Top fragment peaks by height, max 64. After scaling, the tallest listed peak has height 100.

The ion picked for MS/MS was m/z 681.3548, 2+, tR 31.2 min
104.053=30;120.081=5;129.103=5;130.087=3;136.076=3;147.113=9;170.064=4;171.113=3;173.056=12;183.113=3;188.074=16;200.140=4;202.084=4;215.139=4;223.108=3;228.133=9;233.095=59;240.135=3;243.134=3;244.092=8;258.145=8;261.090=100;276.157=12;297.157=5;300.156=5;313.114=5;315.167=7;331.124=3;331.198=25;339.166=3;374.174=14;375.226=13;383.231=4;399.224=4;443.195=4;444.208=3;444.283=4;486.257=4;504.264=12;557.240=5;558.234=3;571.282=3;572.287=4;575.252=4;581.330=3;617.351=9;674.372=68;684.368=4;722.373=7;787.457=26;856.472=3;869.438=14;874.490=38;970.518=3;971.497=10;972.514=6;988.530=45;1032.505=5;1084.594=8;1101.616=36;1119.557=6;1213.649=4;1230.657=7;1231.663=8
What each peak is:
m/z 147.113: y1 +K
m/z 276.157: y2 +E
m/z 375.226: y3 +V
m/z 504.264: y4 +E
m/z 617.351: y5 +L
m/z 674.372: y6 +G
m/z 787.457: y7 +I
m/z 874.490: y8 +S
m/z 988.530: y9 +N
m/z 1101.616: y10 +L
m/z 1230.657: y11 +E
m/z 261.090: b2 +ME
m/z 374.174: b3 +L
m/z 575.252: b5 +NS
m/z 129.103: y1-H2O
m/z 130.087: y1-NH3
m/z 258.145: y2-H2O
m/z 486.257: y4-H2O
m/z 856.472: y8-H2O
m/z 970.518: y9-H2O
m/z 971.497: y9-NH3
m/z 1084.594: y10-NH3
m/z 557.240: b5-H2O
m/z 233.095: a2
m/z 171.113: IG internal
m/z 200.140: LN-CO internal
m/z 202.084: NS internal
m/z 215.139: EL-CO internal
m/z 228.133: LN internal
m/z 243.134: EL internal
m/z 297.157: LNS-H2O internal
m/z 300.156: GLE internal
m/z 315.167: LNS internal
m/z 399.224: GLEV internal
m/z 444.208: ELNS internal
m/z 104.053: immonium M
m/z 1231.663: y11 isotope
Peptide call: MELNSIGLEVEK (prob. 99%)
Molecular formula: C58H100N14O21S
Precursor mass error: +3.1 ppm
Explained intensity: 78%
Cleavages seen: 11 of 11
Protein match: Ferritin Dps family protein (Celly_2509, F0RI45)
Species: Cellulophaga lytica
Precursor neutral mass: 1360.695 Da
Order not shown by the fragments: none
Apparently also in the isolation window: DGASYFYDIPSK/2 at m/z 681.82, with b2 173.056, b3 244.092, b4 331.124, y3 331.198, y4 444.283, y6 722.373, y7 869.438, y8 1032.505

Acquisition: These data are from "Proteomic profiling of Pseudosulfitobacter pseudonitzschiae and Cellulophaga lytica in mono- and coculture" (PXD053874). Species in the dataset: Cellulophaga lytica and Pseudosulfitobacter pseudonitzschiae. Peptides were generated by digestion with trypsin. The peptide ions were fragmented by HCD; the mass spectrometer was Orbitrap Exploris 480.